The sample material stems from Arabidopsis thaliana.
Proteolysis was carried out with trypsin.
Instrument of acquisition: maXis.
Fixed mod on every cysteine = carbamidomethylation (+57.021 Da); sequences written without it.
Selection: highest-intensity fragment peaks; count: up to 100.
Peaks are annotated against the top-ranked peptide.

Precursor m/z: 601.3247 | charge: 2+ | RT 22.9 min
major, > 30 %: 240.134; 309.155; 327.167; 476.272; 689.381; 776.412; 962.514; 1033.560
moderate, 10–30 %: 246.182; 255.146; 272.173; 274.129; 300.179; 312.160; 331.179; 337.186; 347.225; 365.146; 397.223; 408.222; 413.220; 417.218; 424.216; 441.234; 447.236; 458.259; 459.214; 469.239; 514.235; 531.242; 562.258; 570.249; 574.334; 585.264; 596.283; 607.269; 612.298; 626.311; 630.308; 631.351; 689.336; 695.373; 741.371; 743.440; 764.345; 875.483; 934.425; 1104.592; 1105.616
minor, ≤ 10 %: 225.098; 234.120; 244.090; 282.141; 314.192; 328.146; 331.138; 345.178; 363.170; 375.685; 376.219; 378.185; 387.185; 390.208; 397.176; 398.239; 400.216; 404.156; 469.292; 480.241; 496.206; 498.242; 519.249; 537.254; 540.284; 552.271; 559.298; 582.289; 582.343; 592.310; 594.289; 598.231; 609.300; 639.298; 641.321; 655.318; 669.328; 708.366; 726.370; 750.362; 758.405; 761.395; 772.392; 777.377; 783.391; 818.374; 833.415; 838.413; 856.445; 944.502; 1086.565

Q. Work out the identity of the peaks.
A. 246.182 = y_2 +VK, 347.225 = y_3 +T, 476.272 = y_4 +E, 689.381 = y_7 +GGV, 776.412 = y_8 +S, 875.483 = y_9 +V, 962.514 = y_10 +S, 1033.560 = y_11 +A, 1104.592 = y_12 +A, 240.134 = b_3 +PAA, 327.167 = b_4 +S, 726.370 = b_9, 458.259 = y_4-H2O, 758.405 = y_8-H2O, 944.502 = y_10-H2O, 1086.565 = y_12-H2O, 309.155 = b_4-H2O, 408.222 = b_5-H2O, 552.271 = b_7-H2O, 609.300 = b_8-H2O, 708.366 = b_9-H2O, 592.310 = parent-H2O²⁺, 345.178 = internal ASVS, 387.185 = internal GVET

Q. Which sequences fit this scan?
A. PAASVSGGVETVK (confidence 0.99)

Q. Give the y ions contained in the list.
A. y2, y3, y4, y7, y8, y9, y10, y11 and y12.

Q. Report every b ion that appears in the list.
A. b3, b4 and b9.

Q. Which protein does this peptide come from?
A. T1N15.25 (Q9LP61), residues 373 to 385 (shared; other genes: 4).

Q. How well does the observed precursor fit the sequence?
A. The calculated m/z is 601.3248, so the error is -0.1 ppm.